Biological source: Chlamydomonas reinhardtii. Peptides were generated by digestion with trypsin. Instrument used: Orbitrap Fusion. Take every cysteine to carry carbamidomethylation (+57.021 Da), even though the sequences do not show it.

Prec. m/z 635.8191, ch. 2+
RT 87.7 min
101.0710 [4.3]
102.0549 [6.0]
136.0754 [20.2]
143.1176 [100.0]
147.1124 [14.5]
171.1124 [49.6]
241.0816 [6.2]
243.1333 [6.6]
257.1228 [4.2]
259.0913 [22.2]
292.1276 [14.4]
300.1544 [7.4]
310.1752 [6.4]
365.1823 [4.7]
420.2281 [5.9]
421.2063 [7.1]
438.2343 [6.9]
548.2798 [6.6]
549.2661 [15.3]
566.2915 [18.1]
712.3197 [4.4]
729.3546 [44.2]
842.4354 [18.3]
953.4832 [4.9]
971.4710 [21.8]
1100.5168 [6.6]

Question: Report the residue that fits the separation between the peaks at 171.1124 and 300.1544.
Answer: gap=129.0420; residue=glutamate (E); residue mass=129.0426

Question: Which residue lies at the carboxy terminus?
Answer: K (lysine).

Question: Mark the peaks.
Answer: 147.1124 = y1 +K | 310.1752 = y2 +Y | 438.2343 = y3 +Q | 566.2915 = y4 +Q | 729.3546 = y5 +Y | 365.1823 = y5^2 | 842.4354 = y6 +L | 1100.5168 = y8 +EE | 171.1124 = b2 +GL | 300.1544 = b3 +E | 421.2063 = y3-NH3 | 548.2798 = y4-H2O | 549.2661 = y4-NH3 | 143.1176 = a2 | 241.0816 = internal-EE-H2O | 243.1333 = internal-LE | 257.1228 = internal-QQ | 259.0913 = internal-EE | 292.1276 = internal-YQ | 101.0710 = Imm-Q | 102.0549 = Imm-E | 136.0754 = Imm-Y

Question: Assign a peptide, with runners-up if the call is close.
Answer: GLEELYQQYK
Reliability: 99%